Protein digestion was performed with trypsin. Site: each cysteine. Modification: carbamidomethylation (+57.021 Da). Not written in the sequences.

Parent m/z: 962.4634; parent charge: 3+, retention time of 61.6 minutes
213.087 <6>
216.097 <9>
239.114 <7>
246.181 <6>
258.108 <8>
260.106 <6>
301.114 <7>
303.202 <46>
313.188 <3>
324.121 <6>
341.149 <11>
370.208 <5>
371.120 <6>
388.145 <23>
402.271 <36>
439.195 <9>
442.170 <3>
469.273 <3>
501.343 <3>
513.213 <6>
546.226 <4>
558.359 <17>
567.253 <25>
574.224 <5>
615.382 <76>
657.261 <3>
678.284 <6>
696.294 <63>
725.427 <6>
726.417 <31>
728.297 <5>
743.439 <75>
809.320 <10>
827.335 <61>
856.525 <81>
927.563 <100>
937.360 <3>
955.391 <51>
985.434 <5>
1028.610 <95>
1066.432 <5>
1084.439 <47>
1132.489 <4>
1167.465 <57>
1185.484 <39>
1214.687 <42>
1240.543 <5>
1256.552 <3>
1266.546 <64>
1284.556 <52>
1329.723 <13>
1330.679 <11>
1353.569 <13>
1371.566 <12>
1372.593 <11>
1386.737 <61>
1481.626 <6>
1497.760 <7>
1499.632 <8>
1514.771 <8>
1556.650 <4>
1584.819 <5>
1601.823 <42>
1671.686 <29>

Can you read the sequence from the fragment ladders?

The neutral mass calculated from the precursor m/z 962.4634 and charge 3+ is 2884.368 Da.

y ions read from the C-terminal end; the starting point is water plus a proton (19.018):
y2 246.181: +227.163 = tentatively K + V, order unknown
y3 303.202: +57.021 = G
y4 402.271: +99.069 = V
y5 501.343: +99.072 = V
y6 558.359: +57.016 = G
y7 615.382: +57.023 = G
y8 743.439: +128.057 = Q
y9 856.525: +113.086 = L/I
y10 927.563: +71.038 = A
y11 1028.610: +101.047 = T
y12 1214.687: +186.077 = W
y13 1329.723: +115.036 = D
y14 1386.737: +57.014 = G
y16 1601.823: +215.086 = tentatively N + T, or Q + S, order unknown
Step from the last y ion to MH+: 1283.55 = an unread stretch

Starting from a proton (1.007), the b series reads from the N-terminus:
b2 239.114: +238.107 = tentatively H + T, order unknown
b4 439.195: +200.081 = tentatively A + E, order unknown
b5 567.253: +128.058 = Q
b6 696.294: +129.041 = E
b7 827.335: +131.041 = M
b8 955.391: +128.056 = Q
b9 1084.439: +129.048 = E
b10 1185.484: +101.045 = T
b11 1284.556: +99.072 = V
b13 1499.632: +215.076 = tentatively N + T, or Q + S, order unknown
b14 1556.650: +57.018 = G
b15 1671.686: +115.036 = D

Sequence with mass gaps: [238.107 Da][200.081 Da]QEMQETV[215.076 Da]GDWTALQGGVVG[227.163 Da]. Mass does not tell L from I, so L stands for either.

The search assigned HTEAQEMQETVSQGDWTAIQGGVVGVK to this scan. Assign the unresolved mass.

HT accounts for the 238.107 gap (calc. 238.107).
EA accounts for the 200.081 gap (calc. 200.080).
SQ accounts for the 215.076 gap (calc. 215.091).
VK accounts for the 227.163 gap (calc. 227.163).
Calculated mass 2884.366 Da; observed 2884.368 Da.

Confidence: 0.99
Peak assignments: 927.563 y10, 1028.610 y11, 856.525 y9, 615.382 y7, 743.439 y8, 1266.546 b11-H2O, 696.294 b6, 827.335 b7, 1386.737 y14, 1167.465 b10-H2O, 1284.556 b11, 955.391 b8, 1084.439 b9, 303.202 y3, 1214.687 y12, 1601.823 y16, 1185.484 b10, 402.271 y4, 726.417 y8-NH3, 1671.686 b15, 567.253 b5, 388.145 internal-SQGD, 558.359 y6, 1353.569 b12-H2O, 1329.723 y13, 809.320 b7-H2O, 216.097 internal-SQ, 439.195 b4, 1499.632 b13, 258.108 internal-QE, 239.114 b2, 301.114 internal-QGD, 1497.760 y15-NH3, 1481.626 b13-H2O, 246.181 y2, 678.284 b6-H2O, 260.106 internal-MQ, 1066.432 b9-H2O, 1584.819 y16-NH3, 370.208 internal-AIQG, 1556.650 b14, 313.188 internal-AIQ, 501.343 y5, 1256.552 a11